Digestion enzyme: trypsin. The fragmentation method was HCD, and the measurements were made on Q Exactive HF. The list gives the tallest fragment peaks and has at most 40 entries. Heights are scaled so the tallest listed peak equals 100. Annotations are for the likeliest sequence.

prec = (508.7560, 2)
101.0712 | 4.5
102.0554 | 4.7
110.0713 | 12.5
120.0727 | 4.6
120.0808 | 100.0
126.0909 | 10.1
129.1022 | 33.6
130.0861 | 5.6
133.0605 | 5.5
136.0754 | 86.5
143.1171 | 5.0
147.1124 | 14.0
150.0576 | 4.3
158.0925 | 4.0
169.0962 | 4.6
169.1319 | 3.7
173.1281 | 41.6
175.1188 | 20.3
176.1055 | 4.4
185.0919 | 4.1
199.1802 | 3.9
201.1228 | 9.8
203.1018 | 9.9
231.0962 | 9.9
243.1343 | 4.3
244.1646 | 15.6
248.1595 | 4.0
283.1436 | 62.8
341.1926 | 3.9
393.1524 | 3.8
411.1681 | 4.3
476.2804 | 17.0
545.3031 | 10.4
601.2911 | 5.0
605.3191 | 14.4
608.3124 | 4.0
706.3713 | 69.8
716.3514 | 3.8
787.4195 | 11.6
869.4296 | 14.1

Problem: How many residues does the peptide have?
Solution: Length: 8 residues.

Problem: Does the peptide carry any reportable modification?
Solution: None.

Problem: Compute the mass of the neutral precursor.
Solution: It comes to 1015.497 Da, via (m/z − 1.00728) × 2.

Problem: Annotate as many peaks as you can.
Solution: y(1) at 175.1188; y(4) at 476.2804; y(5) at 605.3191; y(6) at 706.3713; y(7) at 869.4296; y(1)-17 at 158.0925; a(2) at 283.1436; internal-IS-28 at 173.1281; internal-IS at 201.1228; internal-TE-28 at 203.1018; internal-TE at 231.0962; immonium E at 102.0554; immonium F at 120.0808; immonium Y at 136.0754

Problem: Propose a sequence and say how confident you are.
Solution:
- FYTETISR: firm, 99%